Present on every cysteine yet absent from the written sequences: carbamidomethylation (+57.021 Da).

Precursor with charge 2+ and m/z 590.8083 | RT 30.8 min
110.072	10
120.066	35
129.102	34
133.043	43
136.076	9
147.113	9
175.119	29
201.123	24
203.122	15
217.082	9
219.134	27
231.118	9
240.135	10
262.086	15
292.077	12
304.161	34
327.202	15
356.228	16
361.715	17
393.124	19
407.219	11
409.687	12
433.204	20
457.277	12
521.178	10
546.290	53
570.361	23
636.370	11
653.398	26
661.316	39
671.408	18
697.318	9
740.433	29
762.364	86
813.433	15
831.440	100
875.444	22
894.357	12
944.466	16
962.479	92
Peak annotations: 120.07 (y1 +T) | 219.13 (y2 +V) | 356.23 (b3 +KQV) | 457.28 (b4 +T) | 570.36 (b5 +L) | 671.41 (b6 +T) | 831.44 (b7 +C) | 962.48 (b8 +M) | 201.12 (y2-H2O) | 240.14 (b2-NH3) | 653.40 (b6-H2O) | 327.20 (b6-H2O(2+)) | 813.43 (b7-H2O) | 407.22 (b7-H2O(2+)) | 944.47 (b8-H2O) | 203.12 (internal-MV-CO) | 231.12 (internal-MV) | 262.09 (internal-TC) | 292.08 (internal-CM) | 393.12 (internal-TCM) | 133.04 (imm(C(cam)))
Peptide: KQVTLTCMVT, very high, 99%
Mods: only the fixed ones; Elemental formula: C49H89N13O16S2; Calculated mass: 1179.5992 Da; Cleavages seen: 7 of 9; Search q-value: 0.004; Observed mass: 1179.602 Da; Termini: one end was not made by the enzyme; Order taken from the database: K1-V3

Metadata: The sample under study is from Homo sapiens. Recorded for this sample: material: nuclear extract; genotype: doxycycline-inducible 3xFlag-VCX3A; extract: anti-Flag immunoprecipitate. Enzyme: trypsin. Which instrument and fragmentation? Q Exactive HF and HCD.